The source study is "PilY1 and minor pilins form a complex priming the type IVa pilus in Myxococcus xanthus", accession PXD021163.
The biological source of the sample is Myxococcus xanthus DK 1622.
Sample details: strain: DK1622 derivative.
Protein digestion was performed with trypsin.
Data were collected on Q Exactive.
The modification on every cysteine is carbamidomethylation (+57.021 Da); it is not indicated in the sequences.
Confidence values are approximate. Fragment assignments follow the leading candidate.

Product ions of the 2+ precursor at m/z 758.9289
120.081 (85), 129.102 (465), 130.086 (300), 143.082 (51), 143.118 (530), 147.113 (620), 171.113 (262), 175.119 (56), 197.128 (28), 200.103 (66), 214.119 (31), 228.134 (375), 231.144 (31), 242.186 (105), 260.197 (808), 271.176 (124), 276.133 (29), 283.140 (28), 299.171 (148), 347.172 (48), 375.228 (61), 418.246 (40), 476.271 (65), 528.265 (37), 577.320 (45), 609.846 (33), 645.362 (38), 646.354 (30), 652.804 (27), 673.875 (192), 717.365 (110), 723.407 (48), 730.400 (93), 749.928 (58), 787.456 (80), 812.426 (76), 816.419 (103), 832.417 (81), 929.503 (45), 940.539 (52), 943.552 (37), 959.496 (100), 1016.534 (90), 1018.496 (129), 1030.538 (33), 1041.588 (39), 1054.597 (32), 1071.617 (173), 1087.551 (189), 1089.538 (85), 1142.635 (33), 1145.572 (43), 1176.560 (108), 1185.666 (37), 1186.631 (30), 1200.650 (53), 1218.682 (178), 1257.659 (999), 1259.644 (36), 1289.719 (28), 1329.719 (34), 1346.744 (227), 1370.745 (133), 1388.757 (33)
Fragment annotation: 147.113 -> y1 +K, 260.197 -> y2 +L, 375.228 -> y3 +D, 476.271 -> y4 +T, 577.320 -> y5 +T, 787.456 -> y7 +PL, 943.552 -> y8 +R, 1071.617 -> y10 +GA, 1218.682 -> y11 +F, 609.846 -> y11^2+, 1289.719 -> y12 +A, 645.362 -> y12^2+, 1346.744 -> y13 +G, 673.875 -> y13^2+, 723.407 -> y14^2+ +V, 171.113 -> b2 +AV, 228.134 -> b3 +G, 299.171 -> b4 +A, 730.400 -> b8, 940.539 -> b10 +PL, 1041.588 -> b11 +T, 1142.635 -> b12 +T, 1257.659 -> b13 +D, 1370.745 -> b14 +L, 129.102 -> y1-H2O, 130.086 -> y1-NH3, 242.186 -> y2-H2O, 1054.597 -> y10-NH3, 1329.719 -> y13-NH3, 143.118 -> a2, 271.176 -> a4, 749.928 -> prec-H2O^2+, 276.133 -> GAF internal, 347.172 -> AFGA internal, 528.265 -> PLTTD internal, 120.081 -> Imm-F
Sequence: AVGAFGARPLTTDLK
ID confidence: 99%
Modified residues: none
Elemental formula: C68H113N19O20
Calculated mass: 1515.8409 Da
Matched intensity: 79%
Bonds covered: 12 of 14
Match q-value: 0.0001
Protein match: Outer membrane efflux protein domain protein (MXAN_6487, Q1CYB4)
Species: Myxococcus xanthus
Probable co-eluting peptide: AAAQSAWDAAVTAER (2+), giving 143.082 -> b2, 175.119 -> y1, 214.119 -> b3, 646.354 -> y6, 832.417 -> y8, 1018.496 -> y9, 1089.538 -> y10, 1176.560 -> y11